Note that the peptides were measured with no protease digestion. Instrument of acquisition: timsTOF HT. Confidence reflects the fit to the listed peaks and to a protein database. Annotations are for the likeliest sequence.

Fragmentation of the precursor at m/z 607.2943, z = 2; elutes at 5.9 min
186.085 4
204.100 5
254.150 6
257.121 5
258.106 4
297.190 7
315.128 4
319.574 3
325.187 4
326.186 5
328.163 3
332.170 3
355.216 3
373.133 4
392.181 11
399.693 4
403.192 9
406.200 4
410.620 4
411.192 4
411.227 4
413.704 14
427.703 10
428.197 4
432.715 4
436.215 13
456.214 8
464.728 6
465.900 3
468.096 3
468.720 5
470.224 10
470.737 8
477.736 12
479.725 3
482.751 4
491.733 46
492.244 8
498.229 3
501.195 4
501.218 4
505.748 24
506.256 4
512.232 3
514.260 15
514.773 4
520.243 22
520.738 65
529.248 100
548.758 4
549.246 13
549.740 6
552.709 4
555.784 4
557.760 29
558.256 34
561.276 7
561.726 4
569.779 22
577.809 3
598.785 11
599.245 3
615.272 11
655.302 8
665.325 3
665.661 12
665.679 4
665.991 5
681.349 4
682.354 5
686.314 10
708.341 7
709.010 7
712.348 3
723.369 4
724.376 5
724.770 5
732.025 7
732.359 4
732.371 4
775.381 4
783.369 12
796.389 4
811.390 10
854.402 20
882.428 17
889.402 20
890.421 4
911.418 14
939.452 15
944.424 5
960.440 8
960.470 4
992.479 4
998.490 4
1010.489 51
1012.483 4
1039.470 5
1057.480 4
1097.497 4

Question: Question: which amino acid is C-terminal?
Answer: G, that is, glycine.

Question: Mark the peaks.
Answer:
204.100 y2 +QG
403.192 y5 +AGA
889.402 y10
960.440 y11 +A
1057.480 y12 +P
529.248 y12^2+
557.760 y13^2+ +G
254.150 b3 +VGP
325.187 b4 +A
682.354 b8
811.390 b9 +E
406.200 b9^2+
882.428 b10 +A
939.452 b11 +G
470.224 b11^2+
1010.489 b12 +A
505.748 b12^2+
569.779 b13^2+ +Q
186.085 y2-H2O
258.106 y3-NH3
315.128 y4-NH3
1039.470 y12-H2O
520.243 y12-H2O^2+
520.738 y12-NH3^2+
1097.497 y13-NH3
548.758 y13-H2O^2+
549.246 y13-NH3^2+
665.325 b8-NH3
432.715 b10-H2O^2+
992.479 b12-H2O
297.190 a4
598.785 parent-NH3^2+
328.163 int AGAQ
373.133 int DGEA

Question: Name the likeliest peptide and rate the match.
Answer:
#1 VGPAGKDGEAGAQG, 99%

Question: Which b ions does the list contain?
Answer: b3, b4, b8, b9, b10, b11, b12 and b13.

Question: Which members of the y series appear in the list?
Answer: y2, y5, y10, y11, y12 and y13.